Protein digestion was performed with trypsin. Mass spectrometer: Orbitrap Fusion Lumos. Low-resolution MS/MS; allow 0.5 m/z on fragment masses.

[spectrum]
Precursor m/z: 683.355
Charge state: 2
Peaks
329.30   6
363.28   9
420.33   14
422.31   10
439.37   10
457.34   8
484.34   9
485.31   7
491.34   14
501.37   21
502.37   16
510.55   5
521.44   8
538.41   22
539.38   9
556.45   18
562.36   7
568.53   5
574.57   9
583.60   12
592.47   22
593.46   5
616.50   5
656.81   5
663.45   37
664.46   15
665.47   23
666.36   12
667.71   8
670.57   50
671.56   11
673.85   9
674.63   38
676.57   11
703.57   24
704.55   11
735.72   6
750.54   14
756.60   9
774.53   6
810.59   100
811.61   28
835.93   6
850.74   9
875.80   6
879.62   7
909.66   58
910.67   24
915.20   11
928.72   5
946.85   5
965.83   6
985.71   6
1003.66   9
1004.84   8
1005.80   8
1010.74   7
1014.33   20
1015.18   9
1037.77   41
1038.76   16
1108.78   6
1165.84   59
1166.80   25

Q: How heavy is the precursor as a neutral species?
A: Neutral mass = 2 × (m/z − 1.00728) = 1364.695 Da.

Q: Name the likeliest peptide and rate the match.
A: SIGAQVFATAGSEK (confidence 99%)

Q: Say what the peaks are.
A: 810.59 [y8]; 1165.84 [y12]; 909.66 [y9]; 1037.77 [y10]; 674.63 [parent-H2O++]; 663.45 [y7]; 811.61 [y8 13C]; 1166.80 [y12 13C]; 910.67 [y9 13C]; 703.57 [b7]; 538.41 [b6-H2O]; 592.47 [y6]; 556.45 [b6]; 1038.76 [y10 13C]; 664.46 [y7 13C]; 420.33 [y4]; 491.34 [y5]; 583.60 [y12++]; 704.55 [b7 13C]; 439.37 [b5-H2O]; 363.28 [y3]; 1003.66 [b11]; 756.60 [b8-H2O]; 457.34 [b5]; 875.80 [b9]; 774.53 [b8]; 329.30 [b4]; 1108.78 [y11]; 985.71 [b11-H2O]; 946.85 [b10]; 928.72 [b10-H2O]; 510.55 [y10-H2O++]; 593.46 [y6 13C]

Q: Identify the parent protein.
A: Enoyl reductase (ER) domain-containing protein (SELMODRAFT_86904, D8R7W7), residues 162 to 175.

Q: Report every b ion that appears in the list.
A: b4, b5, b6, b7, b8, b9, b10 and b11.